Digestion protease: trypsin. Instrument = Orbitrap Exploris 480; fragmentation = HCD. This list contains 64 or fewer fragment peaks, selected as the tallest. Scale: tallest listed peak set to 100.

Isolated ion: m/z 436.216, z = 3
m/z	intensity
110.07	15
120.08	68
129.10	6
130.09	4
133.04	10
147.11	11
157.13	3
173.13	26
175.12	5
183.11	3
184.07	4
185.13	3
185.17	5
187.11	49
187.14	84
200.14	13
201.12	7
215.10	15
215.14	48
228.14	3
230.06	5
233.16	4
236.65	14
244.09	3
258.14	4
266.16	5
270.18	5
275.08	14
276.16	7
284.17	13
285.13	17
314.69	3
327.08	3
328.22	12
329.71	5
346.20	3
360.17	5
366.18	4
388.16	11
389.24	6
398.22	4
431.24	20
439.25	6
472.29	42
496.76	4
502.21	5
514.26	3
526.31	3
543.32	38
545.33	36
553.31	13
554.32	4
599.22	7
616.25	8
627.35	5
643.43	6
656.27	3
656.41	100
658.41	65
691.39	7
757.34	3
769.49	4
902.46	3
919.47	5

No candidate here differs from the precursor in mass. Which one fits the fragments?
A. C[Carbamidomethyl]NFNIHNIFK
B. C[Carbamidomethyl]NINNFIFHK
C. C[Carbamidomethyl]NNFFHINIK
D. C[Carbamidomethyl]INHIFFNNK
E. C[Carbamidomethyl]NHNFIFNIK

Result: B, C[Carbamidomethyl]NINNFIFHK. The number of matched b and y ions is 2 for A, 10 for B, 2 for C, 3 for D and 2 for E.

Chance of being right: 0.99
Peak annotations: 147.11 = y1, 284.17 = y2, 431.24 = y3, 691.39 = y5, 346.20 = y5^2, 919.47 = y7, 275.08 = b2, 388.16 = b3, 502.21 = b4, 616.25 = b5, 129.10 = y1-H2O, 130.09 = y1-NH3, 266.16 = y2-H2O, 526.31 = y4-H2O, 902.46 = y7-NH3, 599.22 = b5-NH3, 133.04 = a1, 360.17 = a3, 398.22 = internal-IFH, 110.07 = immonium H, 120.08 = immonium F